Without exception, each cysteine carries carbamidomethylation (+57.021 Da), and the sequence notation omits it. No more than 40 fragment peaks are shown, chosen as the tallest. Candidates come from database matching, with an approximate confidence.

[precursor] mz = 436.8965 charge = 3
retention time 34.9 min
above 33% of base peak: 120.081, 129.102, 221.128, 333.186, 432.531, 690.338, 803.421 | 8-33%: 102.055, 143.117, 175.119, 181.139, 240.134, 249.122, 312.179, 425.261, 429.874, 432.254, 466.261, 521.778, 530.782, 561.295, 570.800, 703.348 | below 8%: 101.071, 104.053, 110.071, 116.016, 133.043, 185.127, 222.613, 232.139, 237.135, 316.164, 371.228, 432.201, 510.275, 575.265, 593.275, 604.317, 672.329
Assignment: TFEKIEEVSAR 99%
PTMs: none | Molecular formula: C57H93N15O20 | Mass error: -3.4 ppm | Backbone bonds with an ion: 9 of 10 | Species: Homo sapiens | Order not fixed by the main ion series: S9-A10
Marked peaks:
175.119: y1
333.186: y3
432.254: y4
561.295: y5
690.338: y6
803.421: y7
466.261: y8++
530.782: y9++
604.317: y10++
249.122: b2
316.164: y3-NH3
672.329: y6-H2O
521.778: y9-H2O++
221.128: a2
371.228: EKI internal
102.055: immonium E
120.081: immonium F

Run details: The sample was sourced from Homo sapiens. Sample details: extract: whole proteome; method: triplex SILAC (light/medium/heavy), basic reversed-phase fractionation, Q Exactive; silac mix: light lenalidomide 1 uM, medium lenalidomide 10 uM, heavy DMSO; fraction: 17. Proteins were cut into peptides with trypsin. The spectra were recorded with HCD fragmentation.